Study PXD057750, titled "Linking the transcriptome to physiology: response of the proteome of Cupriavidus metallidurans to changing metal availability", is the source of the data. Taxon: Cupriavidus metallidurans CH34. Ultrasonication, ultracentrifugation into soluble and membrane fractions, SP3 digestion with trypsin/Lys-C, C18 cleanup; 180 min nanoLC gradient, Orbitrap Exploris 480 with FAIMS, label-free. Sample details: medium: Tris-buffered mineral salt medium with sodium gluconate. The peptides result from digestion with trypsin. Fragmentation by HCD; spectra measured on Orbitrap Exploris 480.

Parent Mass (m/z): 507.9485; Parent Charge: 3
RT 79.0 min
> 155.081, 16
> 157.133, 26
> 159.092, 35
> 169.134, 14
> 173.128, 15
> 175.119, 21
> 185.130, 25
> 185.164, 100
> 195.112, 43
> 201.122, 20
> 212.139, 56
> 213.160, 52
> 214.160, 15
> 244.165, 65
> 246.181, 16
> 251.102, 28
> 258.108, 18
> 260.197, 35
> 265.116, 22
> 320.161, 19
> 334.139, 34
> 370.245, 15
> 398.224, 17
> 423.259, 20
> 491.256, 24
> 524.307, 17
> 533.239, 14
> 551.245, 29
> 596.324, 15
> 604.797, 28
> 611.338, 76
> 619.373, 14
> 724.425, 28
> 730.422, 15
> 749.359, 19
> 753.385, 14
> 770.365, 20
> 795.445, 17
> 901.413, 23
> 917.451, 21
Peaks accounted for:
* 244.165 = y2 +PK
* 619.373 = y5 +YVL
* 551.245 = b5
* 533.239 = b5-H2O
Candidate: DSGKYPVGVYVLPK
Assignment confidence: 60%
Also possible: anything else [40%]
Observed mass: 1520.824 Da